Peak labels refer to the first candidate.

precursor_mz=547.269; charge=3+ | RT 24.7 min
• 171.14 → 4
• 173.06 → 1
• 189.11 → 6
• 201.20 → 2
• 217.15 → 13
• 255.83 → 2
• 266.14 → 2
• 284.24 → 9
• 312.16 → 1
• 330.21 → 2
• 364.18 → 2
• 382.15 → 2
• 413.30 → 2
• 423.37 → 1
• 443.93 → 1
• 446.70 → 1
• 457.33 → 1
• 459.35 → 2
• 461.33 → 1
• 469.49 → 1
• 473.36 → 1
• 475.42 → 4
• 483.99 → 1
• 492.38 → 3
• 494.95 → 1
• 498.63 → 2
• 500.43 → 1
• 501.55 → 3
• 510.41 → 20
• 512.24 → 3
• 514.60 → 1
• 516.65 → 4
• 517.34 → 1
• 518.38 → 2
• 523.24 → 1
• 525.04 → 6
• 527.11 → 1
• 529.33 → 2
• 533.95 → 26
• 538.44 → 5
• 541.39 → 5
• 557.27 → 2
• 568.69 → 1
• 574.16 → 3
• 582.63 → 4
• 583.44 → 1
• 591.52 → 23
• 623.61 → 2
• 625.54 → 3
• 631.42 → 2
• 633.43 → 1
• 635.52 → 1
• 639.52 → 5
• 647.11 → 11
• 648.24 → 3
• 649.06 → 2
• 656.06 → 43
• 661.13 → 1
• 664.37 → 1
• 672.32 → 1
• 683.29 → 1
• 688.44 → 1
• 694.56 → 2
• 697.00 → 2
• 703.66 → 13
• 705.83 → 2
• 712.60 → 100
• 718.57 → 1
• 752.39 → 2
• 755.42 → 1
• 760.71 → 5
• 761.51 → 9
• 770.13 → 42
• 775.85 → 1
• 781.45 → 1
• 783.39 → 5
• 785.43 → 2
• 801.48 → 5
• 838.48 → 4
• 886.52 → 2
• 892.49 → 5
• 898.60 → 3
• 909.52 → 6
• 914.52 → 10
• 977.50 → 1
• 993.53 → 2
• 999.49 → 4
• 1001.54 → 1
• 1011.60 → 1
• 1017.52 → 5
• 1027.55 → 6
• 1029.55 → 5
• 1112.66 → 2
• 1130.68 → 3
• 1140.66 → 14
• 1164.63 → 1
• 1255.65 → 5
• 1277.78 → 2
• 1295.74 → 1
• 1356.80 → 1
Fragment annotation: y2 +HK (284.24), y3 +E (413.30), y4 +P (510.41), y9(2+) (533.95), y10(2+) +D (591.52), y11(2+) +E (656.06), y12(2+) +L (712.60), y13(2+) +D (770.13), b2 +TD (217.15), b3 +L (330.21), b5 +ED (574.16), b7 +AR (801.48), b9 +ES (1017.52), b10 +I (1130.68), y2-H2O (266.14), y4-H2O (492.38), y11-H2O(2+) (647.11), y12-H2O(2+) (703.66), b7-H2O (783.39), b9-H2O (999.49), a2 (189.11)
Possible identities:
1. TDLEDARESIPEHK: secure
Formula: C68H110N20O27
Calculated monoisotopic mass: 1638.7849 Da
Cleavages seen: 10 of 13
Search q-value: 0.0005
Precursor neutral mass: 1638.785 Da

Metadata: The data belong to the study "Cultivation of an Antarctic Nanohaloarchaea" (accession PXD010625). The sample: run type: fraction series; organism: Candidatus Nanohaloarchaeum antarcticus with Halorubrum lacusprofundi (enrichment co-culture); material: cells (whole cell protein extract); extract: SDS-PAGE gel slice, in-gel trypsin digest; fraction: gel slice 175-315 kDa. Enzyme: trypsin. Instrument: Orbitrap Fusion Lumos. Fragments were measured at unit resolution, so match them within 0.5 m/z.